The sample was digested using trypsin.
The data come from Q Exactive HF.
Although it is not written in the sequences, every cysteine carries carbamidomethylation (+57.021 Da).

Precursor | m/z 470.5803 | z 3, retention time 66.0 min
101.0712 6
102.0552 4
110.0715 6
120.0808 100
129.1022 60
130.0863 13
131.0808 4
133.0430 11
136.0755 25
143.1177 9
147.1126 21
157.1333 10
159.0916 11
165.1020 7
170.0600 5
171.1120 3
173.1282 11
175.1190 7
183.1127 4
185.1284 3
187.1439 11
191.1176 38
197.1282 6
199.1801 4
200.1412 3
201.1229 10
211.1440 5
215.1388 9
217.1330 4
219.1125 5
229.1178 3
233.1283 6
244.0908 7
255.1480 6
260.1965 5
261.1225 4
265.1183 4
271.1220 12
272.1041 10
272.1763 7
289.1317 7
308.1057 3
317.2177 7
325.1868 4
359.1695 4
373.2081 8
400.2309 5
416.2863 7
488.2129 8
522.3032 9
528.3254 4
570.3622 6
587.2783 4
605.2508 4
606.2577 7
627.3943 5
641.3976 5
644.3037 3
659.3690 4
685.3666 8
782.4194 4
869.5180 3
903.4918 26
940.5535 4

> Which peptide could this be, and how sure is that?
AFCKPFNEVGIK
Confidence in the match: 0.99

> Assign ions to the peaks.
147.1126 y1 | 260.1965 y2 | 317.2177 y3 | 416.2863 y4 | 659.3690 y6 | 903.4918 y8 | 219.1125 b2 | 129.1022 y1-H2O | 130.0863 y1-NH3 | 191.1176 a2 | 359.1695 PFN internal | 488.2129 PFNE internal | 587.2783 PFNEV internal | 644.3037 PFNEVG internal | 102.0552 immonium E | 120.0808 immonium F | 133.0430 immonium C(cam)

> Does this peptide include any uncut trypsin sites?
Zero missed sites.

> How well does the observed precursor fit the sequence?
The mass error is +1.2 ppm, as the calculated m/z is 470.5797.

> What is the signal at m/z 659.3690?
That peak, m/z 659.3690, is y6: the last 6 residues (NEVGIK), charge 1+.